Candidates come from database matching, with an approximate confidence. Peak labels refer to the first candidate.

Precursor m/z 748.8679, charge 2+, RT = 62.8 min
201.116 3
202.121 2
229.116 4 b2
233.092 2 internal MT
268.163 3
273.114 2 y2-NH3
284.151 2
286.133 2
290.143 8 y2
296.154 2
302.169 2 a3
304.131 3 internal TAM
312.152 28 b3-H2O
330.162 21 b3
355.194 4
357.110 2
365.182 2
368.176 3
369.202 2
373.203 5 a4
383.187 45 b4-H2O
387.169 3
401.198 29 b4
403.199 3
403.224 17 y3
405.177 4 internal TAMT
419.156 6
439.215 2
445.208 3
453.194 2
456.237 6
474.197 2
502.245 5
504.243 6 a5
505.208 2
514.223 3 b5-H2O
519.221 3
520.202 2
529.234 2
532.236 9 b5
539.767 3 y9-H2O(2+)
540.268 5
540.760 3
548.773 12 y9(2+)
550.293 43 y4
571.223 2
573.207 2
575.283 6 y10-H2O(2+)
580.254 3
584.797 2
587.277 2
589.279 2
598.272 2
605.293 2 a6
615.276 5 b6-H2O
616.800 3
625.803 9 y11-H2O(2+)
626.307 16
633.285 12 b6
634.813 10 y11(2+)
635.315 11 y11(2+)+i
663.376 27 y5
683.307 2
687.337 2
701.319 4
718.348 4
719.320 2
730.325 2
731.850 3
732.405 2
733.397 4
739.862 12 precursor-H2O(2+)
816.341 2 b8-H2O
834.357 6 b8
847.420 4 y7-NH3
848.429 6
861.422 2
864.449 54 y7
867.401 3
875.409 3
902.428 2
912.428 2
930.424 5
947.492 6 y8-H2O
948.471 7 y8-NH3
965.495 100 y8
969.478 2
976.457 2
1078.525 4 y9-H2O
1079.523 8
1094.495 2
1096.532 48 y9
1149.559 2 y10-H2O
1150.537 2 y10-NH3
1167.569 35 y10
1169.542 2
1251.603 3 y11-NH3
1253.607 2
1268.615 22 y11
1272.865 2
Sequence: DITAMTNSLFIDR
P(correct): 99%
Other possibilities: n/a
Molecular formula: C64H105N17O22S
Bonds covered: 9 of 12
Order taken from the database: D1-I2, N7-S8, D12-R13

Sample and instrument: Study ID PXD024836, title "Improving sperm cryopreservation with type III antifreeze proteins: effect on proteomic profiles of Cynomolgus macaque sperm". Sample conditions: organism: Macaca fascicularis; material: sperm. The proteins were cleaved with trypsin. Run on timsTOF Pro.